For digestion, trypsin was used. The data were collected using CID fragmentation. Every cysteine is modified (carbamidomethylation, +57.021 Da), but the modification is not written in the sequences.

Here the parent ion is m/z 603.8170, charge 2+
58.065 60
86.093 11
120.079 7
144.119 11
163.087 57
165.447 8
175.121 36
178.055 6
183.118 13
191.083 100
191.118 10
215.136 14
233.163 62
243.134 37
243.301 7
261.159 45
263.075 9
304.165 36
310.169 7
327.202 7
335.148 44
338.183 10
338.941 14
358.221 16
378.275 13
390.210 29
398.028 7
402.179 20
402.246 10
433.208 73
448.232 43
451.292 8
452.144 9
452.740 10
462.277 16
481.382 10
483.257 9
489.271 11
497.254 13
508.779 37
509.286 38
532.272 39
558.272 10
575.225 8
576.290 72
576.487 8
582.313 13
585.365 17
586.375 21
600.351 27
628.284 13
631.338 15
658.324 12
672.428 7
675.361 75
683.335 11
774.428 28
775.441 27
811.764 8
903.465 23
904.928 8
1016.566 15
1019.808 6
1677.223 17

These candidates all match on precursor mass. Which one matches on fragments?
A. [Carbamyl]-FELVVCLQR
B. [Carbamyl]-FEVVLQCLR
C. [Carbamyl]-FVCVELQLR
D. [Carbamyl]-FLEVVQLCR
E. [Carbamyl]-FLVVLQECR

D, namely [Carbamyl]-FLEVVQLCR.

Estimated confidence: highly likely, 90%
Peak identities: 175.121 (y1); 335.148 (y2); 448.232 (y3); 576.290 (y4); 675.361 (y5); 338.183 (y5²⁺); 774.428 (y6); 903.465 (y7); 1016.566 (y8); 508.779 (y8²⁺); 191.083 (b1); 304.165 (b2); 433.208 (b3); 532.272 (b4); 631.338 (b5); 658.324 (y5-NH3); 163.087 (a1); 243.134 (LE internal); 327.202 (VVQ internal); 402.179 (QLC internal); 120.079 (imm F); 509.286 (y8²⁺ 13C)